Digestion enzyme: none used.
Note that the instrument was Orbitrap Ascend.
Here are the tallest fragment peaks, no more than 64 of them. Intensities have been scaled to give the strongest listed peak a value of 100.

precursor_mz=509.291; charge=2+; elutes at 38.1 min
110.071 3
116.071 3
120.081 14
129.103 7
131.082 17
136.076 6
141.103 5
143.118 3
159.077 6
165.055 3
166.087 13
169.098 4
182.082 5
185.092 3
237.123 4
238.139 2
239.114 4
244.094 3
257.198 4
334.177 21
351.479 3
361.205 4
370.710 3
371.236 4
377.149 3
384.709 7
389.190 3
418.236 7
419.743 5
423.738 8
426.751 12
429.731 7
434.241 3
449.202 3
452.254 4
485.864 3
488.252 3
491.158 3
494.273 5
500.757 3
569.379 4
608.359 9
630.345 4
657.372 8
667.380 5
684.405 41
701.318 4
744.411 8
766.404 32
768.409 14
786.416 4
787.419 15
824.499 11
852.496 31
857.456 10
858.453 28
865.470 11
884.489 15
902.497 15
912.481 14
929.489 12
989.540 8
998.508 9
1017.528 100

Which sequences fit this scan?
* KKAIQDPAF (prob. 0.99)

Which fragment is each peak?
- b6+, 684.405
- b8+, 852.496
- y3+, 334.177
- immonium F, 120.081
- y1+, 166.087
- b8++, 426.751
- a8+, 824.499
- b8-NH3++, 418.236
- b6-NH3+, 667.380
- y2+, 237.123
- b5+, 569.379
- b2+, 257.198
- y4+, 449.202

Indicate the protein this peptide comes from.
E3 ubiquitin-protein ligase HUWE1 (HUWE1, Q7Z6Z7), residues 516 to 524.

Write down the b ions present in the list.
b2, b5, b6 and b8.

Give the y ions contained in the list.
y1, y2, y3 and y4.